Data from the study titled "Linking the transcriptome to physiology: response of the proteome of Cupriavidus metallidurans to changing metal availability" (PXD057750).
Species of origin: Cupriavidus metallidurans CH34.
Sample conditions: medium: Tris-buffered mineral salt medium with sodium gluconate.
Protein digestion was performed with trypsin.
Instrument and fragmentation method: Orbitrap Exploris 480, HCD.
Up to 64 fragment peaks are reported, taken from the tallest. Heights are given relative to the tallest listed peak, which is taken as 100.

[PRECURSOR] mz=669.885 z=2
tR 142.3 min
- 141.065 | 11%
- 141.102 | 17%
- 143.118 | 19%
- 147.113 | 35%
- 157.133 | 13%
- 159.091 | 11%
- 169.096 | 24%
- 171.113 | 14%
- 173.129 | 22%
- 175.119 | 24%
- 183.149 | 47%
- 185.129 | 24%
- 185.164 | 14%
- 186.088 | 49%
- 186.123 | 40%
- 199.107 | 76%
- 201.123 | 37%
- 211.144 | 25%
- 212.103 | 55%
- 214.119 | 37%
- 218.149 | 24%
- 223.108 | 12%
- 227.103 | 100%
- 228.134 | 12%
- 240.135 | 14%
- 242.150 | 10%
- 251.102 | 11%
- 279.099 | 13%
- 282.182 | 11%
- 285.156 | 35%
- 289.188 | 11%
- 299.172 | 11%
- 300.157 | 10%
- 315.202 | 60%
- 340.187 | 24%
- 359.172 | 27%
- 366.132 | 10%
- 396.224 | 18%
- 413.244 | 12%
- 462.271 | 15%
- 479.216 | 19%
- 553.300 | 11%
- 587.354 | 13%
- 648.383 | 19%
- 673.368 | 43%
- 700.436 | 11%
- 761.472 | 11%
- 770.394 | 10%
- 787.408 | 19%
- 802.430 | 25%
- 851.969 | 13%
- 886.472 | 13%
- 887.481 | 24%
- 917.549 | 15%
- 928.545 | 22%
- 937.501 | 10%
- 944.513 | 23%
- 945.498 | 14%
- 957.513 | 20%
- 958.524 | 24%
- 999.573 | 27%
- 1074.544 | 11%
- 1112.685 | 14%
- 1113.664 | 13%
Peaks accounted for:
| m/z | ion |
|---|---|
| 227.103 | b(2) |
| 199.107 | a(2) |
| 201.123 | y(2)-17 |
| 147.113 | y(1) |
| 999.573 | y(10) |
| 218.149 | y(2) |
| 340.187 | b(3) |
| 928.545 | y(9) |
| 1112.685 | y(11) |
| 587.354 | y(6) |
| 289.188 | y(3) |
| 700.436 | y(7) |
| 299.172 | int(LNA) |
| 937.501 | b(9) |
| 300.157 | int(LAD) |
Match: PELADLLNALAAK (99%)
Mods: none; Theoretical neutral mass: 1337.7555 Da; Intensity explained: 29%; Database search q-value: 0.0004; From protein: Substrate-binding region of ABC-type glycine betaine transport system: QATfamily (Rmet_0800, Q1LQ90); Location: 270-282; Species: Cupriavidus metallidurans; Order not shown by the fragments: P1-E2, D5-L6, N8-A9